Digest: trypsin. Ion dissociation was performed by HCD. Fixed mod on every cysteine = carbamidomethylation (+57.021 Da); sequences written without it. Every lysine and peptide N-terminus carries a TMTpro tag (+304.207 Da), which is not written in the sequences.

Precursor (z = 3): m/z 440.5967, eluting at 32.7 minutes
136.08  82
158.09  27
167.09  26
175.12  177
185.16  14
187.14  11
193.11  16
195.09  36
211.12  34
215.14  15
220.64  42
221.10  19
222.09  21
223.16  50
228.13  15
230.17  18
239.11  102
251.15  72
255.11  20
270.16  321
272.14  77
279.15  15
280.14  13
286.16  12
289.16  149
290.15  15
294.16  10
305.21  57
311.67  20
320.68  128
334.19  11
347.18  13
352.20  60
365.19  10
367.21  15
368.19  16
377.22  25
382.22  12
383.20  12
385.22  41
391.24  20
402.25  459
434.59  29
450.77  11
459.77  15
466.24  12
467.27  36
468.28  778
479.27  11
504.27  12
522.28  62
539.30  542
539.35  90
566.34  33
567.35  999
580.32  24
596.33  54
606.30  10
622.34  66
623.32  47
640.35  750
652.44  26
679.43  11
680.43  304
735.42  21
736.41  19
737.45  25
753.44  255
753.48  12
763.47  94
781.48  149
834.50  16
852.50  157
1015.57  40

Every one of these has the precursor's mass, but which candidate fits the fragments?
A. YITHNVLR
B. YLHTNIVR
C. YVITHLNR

YVITHLNR (C). Matched b and y ion counts: 3 for A, 3 for B and 15 for C.

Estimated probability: 0.99
Labelled peaks: 567.35 is b2+, 468.28 is b1+, 640.35 is y5+, 539.30 is y4+, 402.25 is y3+, 270.16 is y4++, 680.43 is b3+, 753.44 is y6+, 175.12 is y1+, 852.50 is y7+, 781.48 is b4+, 289.16 is y2+, 320.68 is y5++, 239.11 is internal TH, 763.47 is b4-H2O+, 539.35 is a2+, 136.08 is imm. Y, 272.14 is y2-NH3+, 251.15 is internal HL, 622.34 is y5-H2O+, 522.28 is y4-NH3+, 352.20 is internal ITH, 305.21 is cleaved tag, 223.16 is internal HL-CO, 623.32 is y5-NH3+, 385.22 is y3-NH3+, 211.12 is internal TH-CO, 434.59 is prec-H2O+++, 158.09 is y1-NH3+, 652.44 is a3+, 377.22 is y6++, 735.42 is y6-H2O+, 311.67 is y5-H2O++, 221.10 is internal TH-H2O, 736.41 is y6-NH3+, 834.50 is y7-H2O+, 459.77 is b5++, 215.14 is internal IT, 228.13 is internal LN, 466.24 is internal THLN, 753.48 is a4+, 334.19 is internal ITH-H2O, 450.77 is b5-H2O++, 187.14 is internal IT-CO, 365.19 is internal HLN